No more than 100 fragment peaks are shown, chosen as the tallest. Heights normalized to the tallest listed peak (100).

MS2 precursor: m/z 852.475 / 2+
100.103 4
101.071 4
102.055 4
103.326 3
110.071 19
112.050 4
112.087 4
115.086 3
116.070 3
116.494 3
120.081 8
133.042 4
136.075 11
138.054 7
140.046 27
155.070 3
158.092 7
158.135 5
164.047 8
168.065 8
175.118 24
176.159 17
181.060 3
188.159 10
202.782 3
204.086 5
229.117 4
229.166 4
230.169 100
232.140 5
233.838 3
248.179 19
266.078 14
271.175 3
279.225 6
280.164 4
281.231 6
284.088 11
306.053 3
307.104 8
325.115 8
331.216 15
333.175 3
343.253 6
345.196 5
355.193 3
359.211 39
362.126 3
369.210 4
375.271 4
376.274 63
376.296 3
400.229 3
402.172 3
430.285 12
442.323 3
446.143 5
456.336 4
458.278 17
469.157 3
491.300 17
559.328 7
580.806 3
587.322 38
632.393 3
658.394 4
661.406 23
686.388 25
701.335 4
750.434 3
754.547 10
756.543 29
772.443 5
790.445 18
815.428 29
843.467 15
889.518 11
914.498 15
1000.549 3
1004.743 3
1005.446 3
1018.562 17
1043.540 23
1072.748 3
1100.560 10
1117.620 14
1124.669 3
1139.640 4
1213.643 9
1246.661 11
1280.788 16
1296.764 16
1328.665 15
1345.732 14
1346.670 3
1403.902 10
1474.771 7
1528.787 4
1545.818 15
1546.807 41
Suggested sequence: (tmt)-EVEVEVEGIDK(tmt)
ID confidence: 99%
Monoisotopic mass: 1702.9395 Da; Share of listed intensity explained: 53%; Bonds covered: 10 of 10; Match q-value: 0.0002; Taxon: Nematostella vectensis; Order not fixed by the main ion series: none
Fragment ions:
102.06: immonium E
229.12: VE internal
230.17: cleaved tag
331.22: a1
359.21: b1
376.27: y1
430.29: a2
458.28: b2
491.30: y2
559.33: a3
587.32: b3
658.39: a4
661.41: y4
686.39: b4
772.44: y5-H2O
790.45: y5
815.43: b5
843.47: precursor-H2O(2+)
889.52: y6
914.50: b6
1000.55: y7-H2O
1018.56: y7
1043.54: b7
1100.56: b8
1117.62: y8
1213.64: b9
1246.66: y9
1328.67: b10
1345.73: y10

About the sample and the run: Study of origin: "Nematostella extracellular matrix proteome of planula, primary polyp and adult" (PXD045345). Source species: Nematostella vectensis. Sample details: material: decellularized mesoglea (extracellular matrix). The peptides result from digestion with trypsin. Spectra from Q Exactive.